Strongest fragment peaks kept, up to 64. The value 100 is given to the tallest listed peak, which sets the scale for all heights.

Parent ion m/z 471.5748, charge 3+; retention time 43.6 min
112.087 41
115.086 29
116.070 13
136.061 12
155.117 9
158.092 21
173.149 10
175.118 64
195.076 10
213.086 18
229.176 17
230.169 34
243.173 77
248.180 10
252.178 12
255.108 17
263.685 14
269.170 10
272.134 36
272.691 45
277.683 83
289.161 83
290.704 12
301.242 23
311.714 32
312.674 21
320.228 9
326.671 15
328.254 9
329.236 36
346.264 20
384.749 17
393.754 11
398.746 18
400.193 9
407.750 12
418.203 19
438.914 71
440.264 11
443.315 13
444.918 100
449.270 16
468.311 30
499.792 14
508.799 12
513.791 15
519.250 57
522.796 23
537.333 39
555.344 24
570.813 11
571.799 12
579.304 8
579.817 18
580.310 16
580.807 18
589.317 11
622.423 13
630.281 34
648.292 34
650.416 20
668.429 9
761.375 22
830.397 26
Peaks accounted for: 112.087 is imm R-NH3, 158.092 is y1-NH3+, 175.118 is y1+, 230.169 is cleaved tag, 243.173 is b2++, 272.134 is y2-NH3+, 277.683 is b3-H3PO4++, 289.161 is y2+, 301.242 is a1+, 326.671 is b3++, 329.236 is b1+, 398.746 is b5-H3PO4++, 400.193 is y3-H2O+, 418.203 is y3+, 438.914 is precursor-H3PO4+++, 449.270 is b6-H3PO4++, 468.311 is b2-NH3+, 513.791 is b7-H3PO4++, 519.250 is y4+, 570.813 is b8-H3PO4++, 630.281 is y5-H2O+, 648.292 is y5+, 761.375 is y6+, 830.397 is y7-H3PO4+
Suggested sequence: [TMT6plex]-VRS[Phospho]LETENR
Estimated probability: 99%
Modifications: a TMT 6/10/11-plex tag on the N-terminus and phosphorylation on S3 | Chemical formula: C52[13C]4H99N17[15N]O22P | Share of listed intensity explained: 54% | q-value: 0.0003 | Protein match: Keratin, type I cytoskeletal 18 (KRT18, P05783) | Protein's organism: Homo sapiens | Neutral mass: 1411.703 Da | Residues the ladder does not order: none

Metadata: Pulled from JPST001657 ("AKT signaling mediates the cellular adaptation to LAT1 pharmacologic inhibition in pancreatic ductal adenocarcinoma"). Organism of origin: Homo sapiens. Cell lysates digested, labelled with tandem mass tags, phosphopeptides enriched by immobilized metal affinity chromatography (stepwise elution fractions); LC-MS/MS on a Q Exactive with MS2-based TMT quantitation. Enzyme used for proteolysis: trypsin. Mass spectrometer used: Q Exactive.